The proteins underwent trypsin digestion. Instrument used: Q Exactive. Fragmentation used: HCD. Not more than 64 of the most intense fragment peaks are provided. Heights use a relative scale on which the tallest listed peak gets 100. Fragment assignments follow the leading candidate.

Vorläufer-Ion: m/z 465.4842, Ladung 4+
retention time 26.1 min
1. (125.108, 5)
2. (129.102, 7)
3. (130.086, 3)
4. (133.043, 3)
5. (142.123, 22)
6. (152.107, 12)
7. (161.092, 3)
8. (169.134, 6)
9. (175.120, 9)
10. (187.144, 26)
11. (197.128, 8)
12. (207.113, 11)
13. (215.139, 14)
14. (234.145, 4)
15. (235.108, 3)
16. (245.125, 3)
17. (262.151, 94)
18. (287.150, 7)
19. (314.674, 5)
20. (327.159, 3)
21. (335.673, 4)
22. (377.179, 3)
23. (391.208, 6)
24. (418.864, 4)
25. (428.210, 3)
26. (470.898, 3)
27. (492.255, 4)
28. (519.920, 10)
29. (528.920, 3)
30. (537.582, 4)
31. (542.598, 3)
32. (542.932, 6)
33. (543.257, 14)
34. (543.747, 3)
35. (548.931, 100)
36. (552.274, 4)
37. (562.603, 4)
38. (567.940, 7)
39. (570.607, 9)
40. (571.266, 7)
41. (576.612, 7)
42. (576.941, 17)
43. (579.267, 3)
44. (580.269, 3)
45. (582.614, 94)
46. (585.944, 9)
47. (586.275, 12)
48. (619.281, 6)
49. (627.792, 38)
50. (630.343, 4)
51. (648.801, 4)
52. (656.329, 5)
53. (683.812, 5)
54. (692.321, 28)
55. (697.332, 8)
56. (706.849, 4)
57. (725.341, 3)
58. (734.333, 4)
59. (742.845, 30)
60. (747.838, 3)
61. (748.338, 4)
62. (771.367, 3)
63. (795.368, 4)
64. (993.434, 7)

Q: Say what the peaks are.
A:
y1+ +R 175.120
y2+ +S 262.151
y3+ +D 377.179
y5++ +HR 335.673
y7++ +AN 428.210
y9++ +AC[Carbamidomethyl] 543.747
y10++ +A 579.267
y11++ +P 627.792
y11+++ 418.864
y12+++ +R 470.898
y13+++ +F 519.920
y14+++ +S 548.931
y15+++ +T 582.614
b2+ +LT 215.139
y2-NH3+ 245.125
y5-NH3++ 327.159
y11-NH3++ 619.281
y12-NH3++ 697.332
b2-H2O+ 197.128
a2+ 187.144
internal SF-CO 207.113
internal SF 235.108
internal SFR 391.208
internal TSFR 492.255
imm C(cam) 133.043

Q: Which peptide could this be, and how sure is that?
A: {"LTSFRPAAC[Carbamidomethyl]ANHRDSR": "99%"}

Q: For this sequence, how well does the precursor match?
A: Since the calculated m/z is 465.4827, the error works out to +3.2 ppm.

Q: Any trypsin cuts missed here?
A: The peptide has 1, after R13.